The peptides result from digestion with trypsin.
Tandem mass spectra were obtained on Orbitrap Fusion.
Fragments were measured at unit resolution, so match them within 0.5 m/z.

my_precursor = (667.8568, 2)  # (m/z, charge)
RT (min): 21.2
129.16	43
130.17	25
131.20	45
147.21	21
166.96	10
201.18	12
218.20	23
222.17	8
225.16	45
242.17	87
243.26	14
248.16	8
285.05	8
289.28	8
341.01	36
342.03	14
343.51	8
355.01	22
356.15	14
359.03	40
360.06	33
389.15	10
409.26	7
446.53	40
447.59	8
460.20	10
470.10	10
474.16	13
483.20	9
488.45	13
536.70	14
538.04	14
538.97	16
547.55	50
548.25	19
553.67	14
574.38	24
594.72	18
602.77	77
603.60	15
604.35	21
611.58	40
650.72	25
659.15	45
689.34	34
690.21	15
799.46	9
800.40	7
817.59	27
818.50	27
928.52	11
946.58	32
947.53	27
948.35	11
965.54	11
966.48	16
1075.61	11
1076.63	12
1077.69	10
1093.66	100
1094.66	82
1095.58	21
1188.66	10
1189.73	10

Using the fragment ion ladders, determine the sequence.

A precursor at m/z 667.8568 with charge 2+ means a neutral mass of 1333.699 Da.

Starting from water plus a proton (19.018), the y series reads from the C-terminus:
y1 147.21: +128.19 = K/Q
y2 218.20: +70.99 = A
y3 289.28: +71.08 = A
y5 574.38: +285.10 = a mass that would fit E + R, or V + W
y6 689.34: +114.96 = D
y7 817.59: +128.25 = K/Q
y8 946.58: +128.99 = E
y9 1093.66: +147.08 = F
Taking the last y ion from MH+ leaves 241.05 = a mass that would fit K/Q + L/I

b-ion series, N-terminus onward, starting at 1.007 (a proton):
b2 242.17: +241.16 = a mass that would fit K/Q + L/I
b3 389.15: +146.98 = F
b? 1188.66: +799.51 = an unread stretch
The last b ion falls 128.04 short of MH+ minus water, which corresponds to K/Q

Sequence with mass gaps: (241.16 Da)FE(K/Q)D(285.10 Da)AA(K/Q).

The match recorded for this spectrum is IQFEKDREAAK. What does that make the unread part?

Gap 241.16 -> IQ (241.143)
Gap 285.10 -> RE (285.144)
Whole peptide: calculated 1333.699 Da, measured 1333.699.

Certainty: 0.99
Matched peaks: 147.21 -> y1, 218.20 -> y2, 289.28 -> y3, 574.38 -> y5, 689.34 -> y6, 817.59 -> y7, 409.26 -> y7^2, 946.58 -> y8, 1093.66 -> y9, 547.55 -> y9^2, 611.58 -> y10^2, 242.17 -> b2, 389.15 -> b3, 1188.66 -> b10, 129.16 -> y1-H2O, 201.18 -> y2-NH3, 799.46 -> y7-H2O, 928.52 -> y8-H2O, 1075.61 -> y9-H2O, 1076.63 -> y9-NH3, 225.16 -> b2-NH3, 659.15 -> prec-H2O^2, 690.21 -> y6 isotope, 1077.69 -> y9-NH3 isotope, 1094.66 -> y9 isotope